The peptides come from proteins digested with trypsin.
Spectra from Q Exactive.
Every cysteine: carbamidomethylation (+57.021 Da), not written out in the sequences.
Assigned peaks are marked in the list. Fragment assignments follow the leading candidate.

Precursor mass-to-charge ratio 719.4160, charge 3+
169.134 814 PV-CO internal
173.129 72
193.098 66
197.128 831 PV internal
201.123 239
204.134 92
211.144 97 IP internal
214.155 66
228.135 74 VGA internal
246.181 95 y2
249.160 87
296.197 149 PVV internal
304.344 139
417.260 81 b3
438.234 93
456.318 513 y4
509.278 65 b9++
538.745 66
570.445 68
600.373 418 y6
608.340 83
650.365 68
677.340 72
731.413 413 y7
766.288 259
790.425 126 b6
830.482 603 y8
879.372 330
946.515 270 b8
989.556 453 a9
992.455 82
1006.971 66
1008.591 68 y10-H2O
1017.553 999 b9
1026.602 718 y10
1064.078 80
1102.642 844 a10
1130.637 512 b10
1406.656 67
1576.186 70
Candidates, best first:
* LFRPFEVGAIPVVMGSPLVK - 0.99
Chemical formula: C103H166N24O24S
Mass error: +1.6 ppm
Explained intensity: 79%
Backbone bonds with an ion: 10 of 19
Order taken from the database: L1-R3, P4-E6, V7-G8, P11-V12, G15-S16, P17-L18, V19-K20